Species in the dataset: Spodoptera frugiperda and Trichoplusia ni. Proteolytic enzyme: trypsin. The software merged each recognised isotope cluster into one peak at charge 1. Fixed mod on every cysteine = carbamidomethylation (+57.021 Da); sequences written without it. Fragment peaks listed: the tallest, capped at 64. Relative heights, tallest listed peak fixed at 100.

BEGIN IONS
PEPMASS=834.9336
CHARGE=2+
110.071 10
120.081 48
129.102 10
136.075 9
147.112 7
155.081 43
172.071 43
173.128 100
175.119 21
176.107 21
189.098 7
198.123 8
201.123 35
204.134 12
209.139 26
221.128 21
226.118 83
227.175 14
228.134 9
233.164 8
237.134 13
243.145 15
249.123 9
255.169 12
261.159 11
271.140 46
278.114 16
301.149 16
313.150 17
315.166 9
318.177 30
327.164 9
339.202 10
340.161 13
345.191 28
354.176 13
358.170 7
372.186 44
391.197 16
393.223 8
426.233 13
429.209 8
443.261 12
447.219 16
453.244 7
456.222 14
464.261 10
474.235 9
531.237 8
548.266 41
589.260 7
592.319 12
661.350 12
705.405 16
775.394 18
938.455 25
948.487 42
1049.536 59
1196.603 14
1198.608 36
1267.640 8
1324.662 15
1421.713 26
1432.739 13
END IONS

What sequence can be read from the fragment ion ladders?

A neutral mass of 1667.853 Da follows from the precursor at m/z 834.9336 with charge 2+.

y series | from C-terminus | start H2O + H+ (19.018):
y1 147.112: +128.094 = K
y2 204.134: +57.022 = G
y3 318.177: +114.043 = N
y4 447.219: +129.042 = E
y5 548.266: +101.047 = T
y6 661.350: +113.084 = L/I
y7 775.394: +114.044 = N
y8 938.455: +163.061 = Y
y10 1198.608: +260.153 = a gap, perhaps F + L/I
What remains between the final y ion and the whole peptide (MH+)? 470.25 = an open gap

The b-ion series, read from the N-terminus, with a start of 1.007 (one proton):
b2 201.123: +200.116 = a gap, perhaps L/I + S, or T + V
b3 315.166: +114.043 = N
b4 372.186: +57.020 = G

Between the cleavages of b 372.186 and y 1198.608, by the precursor mass: 99.07 = V

That gives (200.116 Da)NGV(260.153 Da)YNLTENGK; these steps do not settle the rest. Any L could be I.

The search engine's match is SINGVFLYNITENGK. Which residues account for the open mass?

SI weighs 200.116, for the gap of 200.116.
FL weighs 260.152, for the gap of 260.153.
Total: 1667.852 Da calculated, 1667.853 Da from the precursor.

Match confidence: 99%
Interpreted peaks:
* 120.081 = imm F
* 129.102 = y1-H2O
* 136.075 = imm Y
* 147.112 = y1
* 173.128 = a2
* 201.123 = b2
* 204.134 = y2
* 271.140 = internal NGV
* 301.149 = y3-NH3
* 315.166 = b3
* 318.177 = y3
* 354.176 = b4-H2O
* 372.186 = b4
* 391.197 = internal LYN
* 429.209 = y4-H2O
* 447.219 = y4
* 453.244 = b5-H2O
* 531.237 = y5-NH3
* 548.266 = y5
* 661.350 = y6
* 775.394 = y7
* 938.455 = y8
* 1198.608 = y10